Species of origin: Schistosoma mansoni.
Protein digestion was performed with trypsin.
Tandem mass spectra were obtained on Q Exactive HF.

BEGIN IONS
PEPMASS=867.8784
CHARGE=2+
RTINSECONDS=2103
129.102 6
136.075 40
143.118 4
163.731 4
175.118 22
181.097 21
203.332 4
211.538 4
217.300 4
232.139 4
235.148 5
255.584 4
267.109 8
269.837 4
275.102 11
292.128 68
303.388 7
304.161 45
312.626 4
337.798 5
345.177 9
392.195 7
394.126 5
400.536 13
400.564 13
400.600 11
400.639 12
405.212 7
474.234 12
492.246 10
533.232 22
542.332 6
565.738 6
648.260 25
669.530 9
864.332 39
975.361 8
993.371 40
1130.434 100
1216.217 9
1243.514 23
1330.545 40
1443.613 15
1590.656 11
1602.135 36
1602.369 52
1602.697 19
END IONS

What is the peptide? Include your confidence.
YQLSIHETDDNDER
Probability correct: 0.99
Also possible: -

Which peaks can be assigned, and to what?
136.075 -> immonium Y; 175.118 -> y1; 267.109 -> internal-HE; 275.102 -> b2-NH3; 292.128 -> b2; 304.161 -> y2; 405.212 -> b3; 474.234 -> b4-H2O; 492.246 -> b4; 533.232 -> y4; 648.260 -> y5; 864.332 -> y7; 975.361 -> y8-H2O; 993.371 -> y8; 1130.434 -> y9; 1243.514 -> y10; 1330.545 -> y11